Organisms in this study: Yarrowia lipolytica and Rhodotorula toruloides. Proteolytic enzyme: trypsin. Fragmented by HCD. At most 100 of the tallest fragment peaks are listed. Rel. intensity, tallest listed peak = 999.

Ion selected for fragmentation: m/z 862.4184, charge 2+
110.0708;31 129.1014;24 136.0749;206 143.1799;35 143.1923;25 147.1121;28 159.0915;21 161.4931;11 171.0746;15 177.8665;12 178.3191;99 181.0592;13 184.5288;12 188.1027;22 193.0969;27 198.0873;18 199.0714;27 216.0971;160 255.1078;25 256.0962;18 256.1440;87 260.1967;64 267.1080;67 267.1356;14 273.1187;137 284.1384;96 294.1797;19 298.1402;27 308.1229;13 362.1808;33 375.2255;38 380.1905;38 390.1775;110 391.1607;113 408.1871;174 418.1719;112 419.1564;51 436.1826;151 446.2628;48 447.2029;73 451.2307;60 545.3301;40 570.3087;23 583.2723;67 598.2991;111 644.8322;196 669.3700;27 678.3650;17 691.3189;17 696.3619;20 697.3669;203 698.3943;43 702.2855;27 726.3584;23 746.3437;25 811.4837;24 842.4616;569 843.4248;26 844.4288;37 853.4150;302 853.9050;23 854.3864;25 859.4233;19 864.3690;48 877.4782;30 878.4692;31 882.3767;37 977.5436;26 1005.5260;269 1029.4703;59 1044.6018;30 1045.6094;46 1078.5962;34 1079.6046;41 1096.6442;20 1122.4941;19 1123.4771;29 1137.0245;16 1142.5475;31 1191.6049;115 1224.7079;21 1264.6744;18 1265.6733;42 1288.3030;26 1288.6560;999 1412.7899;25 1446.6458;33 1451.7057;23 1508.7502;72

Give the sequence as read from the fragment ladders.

The precursor, m/z 862.4184 with charge state 2+, has neutral mass 1722.822 Da.

Starting from water plus a proton (19.018), the y series reads from the C-terminus:
y1 147.1121: +128.0943 = K
y2 260.1967: +113.0846 = L/I
y3 375.2255: +115.0288 = D
y4 446.2628: +71.0373 = A
y5 545.3301: +99.0673 = V
y? 842.4616: +297.1315 = residues not identified by this step
y? 1005.5260: +163.0644 = Y
y? 1191.6049: +186.0789 = W
y? 1288.6560: +97.0511 = P
y? 1451.7057: +163.0497 = Y
The last y ion falls 272.12 short of MH+, which corresponds to residues not identified by this step

For the b series, read from the N-terminus and start from a proton (1.007):
b2 216.0971: +215.0898 = a mass that would fit N + T, or Q + S
b3 273.1187: +57.0216 = G
b4 436.1826: +163.0639 = Y
b? 882.3767: +446.1941 = residues not identified by this step

Partial sequence: <gap 215.0898>GYPWY<gap 297.1315>VADLK. Leu and Ile weigh the same, so both are written L.

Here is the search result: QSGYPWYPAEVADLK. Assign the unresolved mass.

- QS: calculated 215.091, observed 215.0898
- PAE: calculated 297.132, observed 297.1315
The whole peptide comes to 1722.825 Da, against 1722.822 measured.

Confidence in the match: almost certain, 99%
Fragment assignments: y1-H2O+ 129.1014 | imm. Y 136.0749 | y1+ 147.1121 | imm. W 159.0915 | a2+ 188.1027 | b2-H2O+ 198.0873 | b2-NH3+ 199.0714 | b2+ 216.0971 | b3-H2O+ 255.1078 | b3-NH3+ 256.0962 | internal PW-CO 256.1440 | y2+ 260.1967 | b3+ 273.1187 | internal PW 284.1384 | internal PAE 298.1402 | internal SGY 308.1229 | y3+ 375.2255 | a4+ 408.1871 | b4-H2O+ 418.1719 | b4-NH3+ 419.1564 | b4+ 436.1826 | y4+ 446.2628 | internal YPW 447.2029 | y5+ 545.3301 | internal PAEVAD 583.2723 | y11++ 644.8322 | b6-NH3+ 702.2855 | y12++ 726.3584 | y8+ 842.4616 | precursor-H2O++ 853.4150 | precursor-NH3++ 853.9050 | a7+ 854.3864 | b7-H2O+ 864.3690 | b7+ 882.3767 | y9+ 1005.5260 | y10+ 1191.6049 | y11+ 1288.6560 | b13-H2O+ 1446.6458 | y12+ 1451.7057 | y13+ 1508.7502